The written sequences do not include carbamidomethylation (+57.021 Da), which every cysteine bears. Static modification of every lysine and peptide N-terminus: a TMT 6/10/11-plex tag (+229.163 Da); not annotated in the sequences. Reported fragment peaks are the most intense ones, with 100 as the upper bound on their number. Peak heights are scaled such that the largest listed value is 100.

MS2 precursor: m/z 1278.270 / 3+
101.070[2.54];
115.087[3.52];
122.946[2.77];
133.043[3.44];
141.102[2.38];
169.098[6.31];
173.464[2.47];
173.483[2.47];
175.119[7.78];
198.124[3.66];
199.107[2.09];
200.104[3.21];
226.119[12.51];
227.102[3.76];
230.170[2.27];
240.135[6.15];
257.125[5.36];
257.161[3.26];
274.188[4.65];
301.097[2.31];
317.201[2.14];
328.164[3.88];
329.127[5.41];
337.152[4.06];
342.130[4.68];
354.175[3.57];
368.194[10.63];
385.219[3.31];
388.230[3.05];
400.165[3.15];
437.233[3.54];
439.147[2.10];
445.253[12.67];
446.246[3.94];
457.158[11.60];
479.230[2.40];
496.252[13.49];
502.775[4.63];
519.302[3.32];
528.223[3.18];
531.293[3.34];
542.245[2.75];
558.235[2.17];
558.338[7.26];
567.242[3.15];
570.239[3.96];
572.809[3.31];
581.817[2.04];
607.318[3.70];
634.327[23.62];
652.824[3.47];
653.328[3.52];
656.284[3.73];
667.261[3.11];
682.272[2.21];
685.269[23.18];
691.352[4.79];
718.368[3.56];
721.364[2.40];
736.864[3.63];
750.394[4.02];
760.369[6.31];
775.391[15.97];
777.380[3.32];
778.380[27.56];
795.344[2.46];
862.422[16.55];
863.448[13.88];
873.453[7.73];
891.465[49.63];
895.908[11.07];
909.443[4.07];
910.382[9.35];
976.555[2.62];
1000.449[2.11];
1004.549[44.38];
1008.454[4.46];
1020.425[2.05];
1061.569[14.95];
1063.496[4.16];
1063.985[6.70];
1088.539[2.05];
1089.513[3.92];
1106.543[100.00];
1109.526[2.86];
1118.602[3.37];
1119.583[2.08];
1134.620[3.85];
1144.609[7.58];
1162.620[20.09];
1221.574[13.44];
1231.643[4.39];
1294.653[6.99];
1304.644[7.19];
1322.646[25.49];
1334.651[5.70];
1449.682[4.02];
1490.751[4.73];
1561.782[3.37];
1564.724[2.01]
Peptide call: STTDGSILGTCPAAQQPQPEDDLDPFSGCLGNVR
Est. probability: 99%
Modified residues: only the fixed ones
Calculated mass: 3831.7883 Da
Bond coverage: 27 of 33
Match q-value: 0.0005
Source protein: Kazal-like domain-containing protein (CHLRE_14g632450v5, A0A2K3CYT0)
Species: Chlamydomonas reinhardtii
Observed mass: 3831.788 Da
Residues whose order the peaks leave open: P12-A13, P17-Q18, P19-E20, P25-F26
Fragment ions: 175.119 is y1, 274.188 is y2, 388.230 is y3, 445.253 is y4, 558.338 is y5, 718.368 is y6, 775.391 is y7, 862.422 is y8, 1106.543 is y10, 1221.574 is y11, 1334.651 is y12, 1449.682 is y13, 1564.724 is y14, 895.908 is y16 2+, 1008.454 is y18 2+, 317.201 is b1, 519.302 is b3, 634.327 is b4, 691.352 is b5, 778.380 is b6, 891.465 is b7, 1004.549 is b8, 1061.569 is b9, 1162.620 is b10, 1322.646 is b11, 1490.751 is b13, 1561.782 is b14, 257.161 is y2-NH3, 1088.539 is y10-H2O, 1089.513 is y10-NH3, 1063.496 is y19-H2O 2+, 1063.985 is y19-NH3 2+, 760.369 is b6-H2O, 873.453 is b7-H2O, 1144.609 is b10-H2O, 1304.644 is b11-H2O, 976.555 is a8, 1134.620 is a10, 1294.653 is a11, 141.102 is int(PA-CO), 169.098 is int(PA), 198.124 is int(QP-CO), 199.107 is int(PE-CO), 200.104 is int(AQ), 226.119 is int(QP), 227.102 is int(PE), 240.135 is int(PAA), 257.125 is int(QQ), 328.164 is int(AQQ), 329.127 is int(CPA), 342.130 is int(PED), 354.175 is int(QQP), 368.194 is int(PAAQ), 400.165 is int(CPAA), 457.158 is int(PEDD), 496.252 is int(PAAQQ), 567.242 is int(PQPED), 570.239 is int(PEDDL), 682.272 is int(PQPEDD), 685.269 is int(PEDDLD), 101.070 is Q immonium, 133.043 is C(cam) immonium, 230.170 is intact tag

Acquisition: Species: Chlamydomonas reinhardtii. Sample details: material: extracellular vesicles from culture medium. Digestion enzyme: trypsin. The spectra come from Orbitrap Fusion, and fragmentation was by HCD.